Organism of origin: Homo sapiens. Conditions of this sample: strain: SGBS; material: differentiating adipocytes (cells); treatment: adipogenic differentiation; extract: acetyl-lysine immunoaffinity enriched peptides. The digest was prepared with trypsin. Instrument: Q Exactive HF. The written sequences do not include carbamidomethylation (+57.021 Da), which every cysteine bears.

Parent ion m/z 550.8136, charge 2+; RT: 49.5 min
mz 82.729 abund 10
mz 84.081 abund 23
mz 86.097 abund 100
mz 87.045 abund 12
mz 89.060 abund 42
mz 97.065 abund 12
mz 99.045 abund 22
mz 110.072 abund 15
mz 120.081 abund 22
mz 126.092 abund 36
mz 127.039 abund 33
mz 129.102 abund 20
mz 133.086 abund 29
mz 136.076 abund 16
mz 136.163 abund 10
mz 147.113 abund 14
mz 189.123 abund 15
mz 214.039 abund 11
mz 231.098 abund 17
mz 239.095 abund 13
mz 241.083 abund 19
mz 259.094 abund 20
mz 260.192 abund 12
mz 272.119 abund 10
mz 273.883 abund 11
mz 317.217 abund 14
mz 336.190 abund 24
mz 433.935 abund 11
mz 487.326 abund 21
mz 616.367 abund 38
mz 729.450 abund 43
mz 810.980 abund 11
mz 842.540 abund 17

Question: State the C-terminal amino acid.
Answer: Lysine (K).

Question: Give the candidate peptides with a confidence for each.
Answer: EEILEK[+42.0106]GLK [firm, 99%]

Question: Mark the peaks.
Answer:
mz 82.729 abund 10 unassigned
mz 84.081 abund 23 imm. K-NH3
mz 86.097 abund 100 imm. L/I
mz 87.045 abund 12 unassigned
mz 89.060 abund 42 unassigned
mz 97.065 abund 12 unassigned
mz 99.045 abund 22 unassigned
mz 110.072 abund 15 unassigned
mz 120.081 abund 22 unassigned
mz 126.092 abund 36 imm. K(ac)-NH3
mz 127.039 abund 33 unassigned
mz 129.102 abund 20 y1-H2O
mz 133.086 abund 29 unassigned
mz 136.076 abund 16 unassigned
mz 136.163 abund 10 unassigned
mz 147.113 abund 14 y1
mz 189.123 abund 15 unassigned
mz 214.039 abund 11 unassigned
mz 231.098 abund 17 a2
mz 239.095 abund 13 unassigned
mz 241.083 abund 19 b2-H2O
mz 259.094 abund 20 b2
mz 260.192 abund 12 y2
mz 272.119 abund 10 unassigned
mz 273.883 abund 11 unassigned
mz 317.217 abund 14 y3
mz 336.190 abund 24 unassigned
mz 433.935 abund 11 unassigned
mz 487.326 abund 21 y4
mz 616.367 abund 38 y5
mz 729.450 abund 43 y6
mz 810.980 abund 11 unassigned
mz 842.540 abund 17 y7